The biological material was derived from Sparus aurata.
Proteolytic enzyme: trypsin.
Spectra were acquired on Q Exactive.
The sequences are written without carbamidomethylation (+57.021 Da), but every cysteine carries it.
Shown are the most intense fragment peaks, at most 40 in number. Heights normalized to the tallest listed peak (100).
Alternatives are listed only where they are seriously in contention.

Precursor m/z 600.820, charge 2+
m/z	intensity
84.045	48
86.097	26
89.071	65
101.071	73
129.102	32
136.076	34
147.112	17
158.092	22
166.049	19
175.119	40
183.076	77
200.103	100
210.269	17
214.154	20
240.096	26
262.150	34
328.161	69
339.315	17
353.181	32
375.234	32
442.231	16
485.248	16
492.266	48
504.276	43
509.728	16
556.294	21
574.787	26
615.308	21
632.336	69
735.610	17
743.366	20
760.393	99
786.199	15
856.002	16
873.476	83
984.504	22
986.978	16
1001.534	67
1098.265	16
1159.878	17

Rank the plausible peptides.
AQQLQQELSR
P(correct): 99%
Lower-ranked matches: n/a

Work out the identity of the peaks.
175.119,y(1)+ +R
262.150,y(2)+ +S
375.234,y(3)+ +L
504.276,y(4)+ +E
632.336,y(5)+ +Q
760.393,y(6)+ +Q
873.476,y(7)+ +L
1001.534,y(8)+ +Q
200.103,b(2)+ +AQ
328.161,b(3)+ +Q
158.092,y(1)-NH3+
615.308,y(5)-NH3+
743.366,y(6)-NH3+
984.504,y(8)-NH3+
492.266,y(8)-H2O++
556.294,y(9)-H2O++
183.076,b(2)-NH3+
84.045,immonium E-H2O
86.097,immonium L/I
101.071,immonium Q